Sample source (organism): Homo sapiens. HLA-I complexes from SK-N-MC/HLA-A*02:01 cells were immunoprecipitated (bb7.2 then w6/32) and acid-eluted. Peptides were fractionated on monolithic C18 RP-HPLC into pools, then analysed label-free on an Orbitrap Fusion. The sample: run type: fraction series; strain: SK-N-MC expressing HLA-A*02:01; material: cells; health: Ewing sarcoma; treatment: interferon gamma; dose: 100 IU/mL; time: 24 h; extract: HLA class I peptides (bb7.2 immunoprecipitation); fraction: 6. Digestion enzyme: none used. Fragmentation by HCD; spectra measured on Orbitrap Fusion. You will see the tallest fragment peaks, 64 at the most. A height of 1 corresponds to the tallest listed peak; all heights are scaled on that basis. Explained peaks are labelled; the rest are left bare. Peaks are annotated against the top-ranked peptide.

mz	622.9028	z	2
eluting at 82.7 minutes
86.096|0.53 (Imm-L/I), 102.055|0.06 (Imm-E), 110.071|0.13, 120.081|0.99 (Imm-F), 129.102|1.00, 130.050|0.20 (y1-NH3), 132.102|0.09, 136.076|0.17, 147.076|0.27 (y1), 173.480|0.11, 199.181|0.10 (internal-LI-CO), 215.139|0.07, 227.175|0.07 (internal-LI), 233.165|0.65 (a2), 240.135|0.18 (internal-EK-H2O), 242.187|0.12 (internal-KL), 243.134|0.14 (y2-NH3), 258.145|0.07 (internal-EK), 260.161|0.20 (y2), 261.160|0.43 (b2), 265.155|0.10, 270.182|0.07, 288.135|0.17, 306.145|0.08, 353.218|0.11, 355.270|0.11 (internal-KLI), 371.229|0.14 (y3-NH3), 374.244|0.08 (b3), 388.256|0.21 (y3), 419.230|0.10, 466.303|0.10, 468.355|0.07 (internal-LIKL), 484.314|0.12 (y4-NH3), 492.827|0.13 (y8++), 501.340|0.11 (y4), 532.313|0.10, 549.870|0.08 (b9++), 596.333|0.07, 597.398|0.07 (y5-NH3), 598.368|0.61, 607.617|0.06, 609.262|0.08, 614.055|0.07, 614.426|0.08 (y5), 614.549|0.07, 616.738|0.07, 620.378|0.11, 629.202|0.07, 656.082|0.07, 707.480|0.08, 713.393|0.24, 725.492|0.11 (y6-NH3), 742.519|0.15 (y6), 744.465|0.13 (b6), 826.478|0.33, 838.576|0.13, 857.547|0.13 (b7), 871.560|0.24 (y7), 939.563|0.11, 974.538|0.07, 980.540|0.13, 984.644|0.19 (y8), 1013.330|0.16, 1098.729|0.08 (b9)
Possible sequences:
1. FLIEKLIKLQ (0.99)
PTMs: none
Formula: C61H105N13O14
Theoretical neutral mass: 1243.7904 Da
Error: +0.5 ppm
Share of listed intensity explained: 56%
Bonds covered: 8 of 9
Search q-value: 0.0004
Protein: Transmembrane channel-like protein 5 (TMC5, Q6UXY8)